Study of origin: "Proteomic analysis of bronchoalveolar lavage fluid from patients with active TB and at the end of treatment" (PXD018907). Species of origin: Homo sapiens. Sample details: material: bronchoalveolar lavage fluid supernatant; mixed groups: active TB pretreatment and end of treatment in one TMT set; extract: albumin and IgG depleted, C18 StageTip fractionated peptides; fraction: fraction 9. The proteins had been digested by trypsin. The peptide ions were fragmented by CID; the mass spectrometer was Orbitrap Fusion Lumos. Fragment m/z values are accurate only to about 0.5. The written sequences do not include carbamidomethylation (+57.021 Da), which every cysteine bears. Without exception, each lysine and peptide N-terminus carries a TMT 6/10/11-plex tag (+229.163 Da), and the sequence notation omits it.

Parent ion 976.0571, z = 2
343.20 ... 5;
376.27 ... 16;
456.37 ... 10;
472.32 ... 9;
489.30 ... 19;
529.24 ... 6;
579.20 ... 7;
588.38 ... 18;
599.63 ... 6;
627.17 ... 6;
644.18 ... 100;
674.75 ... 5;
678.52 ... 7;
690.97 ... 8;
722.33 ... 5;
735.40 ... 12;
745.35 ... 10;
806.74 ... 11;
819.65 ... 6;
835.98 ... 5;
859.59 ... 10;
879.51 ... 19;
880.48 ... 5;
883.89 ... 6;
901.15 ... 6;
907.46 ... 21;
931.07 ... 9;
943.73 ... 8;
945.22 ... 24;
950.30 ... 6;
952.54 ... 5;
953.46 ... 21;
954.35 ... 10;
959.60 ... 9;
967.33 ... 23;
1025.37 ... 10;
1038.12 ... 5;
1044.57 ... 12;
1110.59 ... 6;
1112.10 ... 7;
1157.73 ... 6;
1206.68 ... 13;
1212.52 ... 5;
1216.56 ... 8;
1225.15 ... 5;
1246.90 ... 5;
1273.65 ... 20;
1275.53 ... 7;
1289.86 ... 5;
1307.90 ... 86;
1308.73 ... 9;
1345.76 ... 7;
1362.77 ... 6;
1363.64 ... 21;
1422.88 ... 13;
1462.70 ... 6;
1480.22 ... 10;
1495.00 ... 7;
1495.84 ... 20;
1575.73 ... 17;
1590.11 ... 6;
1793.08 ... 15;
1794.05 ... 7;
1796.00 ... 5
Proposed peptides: {"NQGN(deam)TWLTAFVLK": "98%"}
Chemical formula: C85[13C]8H145N19[15N]2O24; Matched intensity: 55%; Cleavages seen: 10 of 12; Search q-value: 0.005; Order not shown by the fragments: N1-Q2, W6-L7
Marked peaks:
- 376.27: y1
- 489.30: y2
- 588.38: y3
- 735.40: y4
- 806.74: y5
- 907.46: y6
- 1206.68: y8
- 1307.90: y9
- 1422.88: y10
- 472.32: b2
- 529.24: b3
- 644.18: b4
- 745.35: b5
- 1044.57: b7
- 1216.56: b9
- 1363.64: b10
- 1575.73: b12
- 1289.86: y9-H2O
- 627.17: b4-NH3
- 1345.76: b10-H2O
- 967.33: precursor-H2O++
- 1308.73: y9 13C